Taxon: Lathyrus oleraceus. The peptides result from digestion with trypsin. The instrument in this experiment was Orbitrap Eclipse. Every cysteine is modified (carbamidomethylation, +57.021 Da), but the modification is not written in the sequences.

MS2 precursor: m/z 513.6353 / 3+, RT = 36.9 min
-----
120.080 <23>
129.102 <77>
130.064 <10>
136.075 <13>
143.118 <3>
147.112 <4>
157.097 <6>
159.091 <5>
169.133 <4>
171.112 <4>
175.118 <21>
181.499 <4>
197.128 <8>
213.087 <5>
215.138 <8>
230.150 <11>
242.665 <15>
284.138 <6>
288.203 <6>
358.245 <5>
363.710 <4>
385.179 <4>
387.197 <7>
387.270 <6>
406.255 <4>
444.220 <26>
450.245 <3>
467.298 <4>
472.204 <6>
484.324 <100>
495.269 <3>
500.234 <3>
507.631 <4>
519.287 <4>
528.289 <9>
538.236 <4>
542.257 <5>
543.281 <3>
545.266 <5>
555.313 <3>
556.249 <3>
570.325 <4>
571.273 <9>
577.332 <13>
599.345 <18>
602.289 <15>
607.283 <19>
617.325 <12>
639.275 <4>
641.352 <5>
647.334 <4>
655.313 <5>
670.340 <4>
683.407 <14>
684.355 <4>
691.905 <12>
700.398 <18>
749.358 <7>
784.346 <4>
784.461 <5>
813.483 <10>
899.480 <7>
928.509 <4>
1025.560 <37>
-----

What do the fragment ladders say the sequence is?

With m/z 513.6353 and charge 3+, the precursor has a neutral mass of 1537.884 Da.

Series: y; read from: C-terminus; start: water plus a proton (19.018):
y1 175.118: +156.100 = R
y2 288.203: +113.085 = L/I
y3 387.270: +99.067 = V
y4 484.324: +97.054 = P
y5 599.345: +115.021 = D
y6 700.398: +101.053 = T
y7 813.483: +113.085 = L/I
y8 928.509: +115.026 = D
y9 1025.560: +97.051 = P
The last y ion falls 513.33 short of MH+, which corresponds to residues left unassigned

Partial sequence: [513.33]PDLTDPVLR. Any L could be I.

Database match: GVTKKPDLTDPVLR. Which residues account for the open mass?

513.33 = GVTKK (calculated 513.327)
Calculated mass 1537.883 Da; observed 1537.884 Da.

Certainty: confident, 99%
Peak labels:
175.12	y1
288.20	y2
387.27	y3
484.32	y4
242.67	y4^2
599.35	y5
700.40	y6
813.48	y7
928.51	y8
1025.56	y9
577.33	y10^2
691.91	y12^2
157.10	b2
363.71	b7^2
528.29	b10^2
467.30	y4-NH3
519.29	b10-H2O^2
129.10	a2
230.15	a3
507.63	p-H2O^3
169.13	int(PV-CO)
197.13	int(PV)
213.09	int(PD)
215.14	int(LT)
358.25	int(TKK)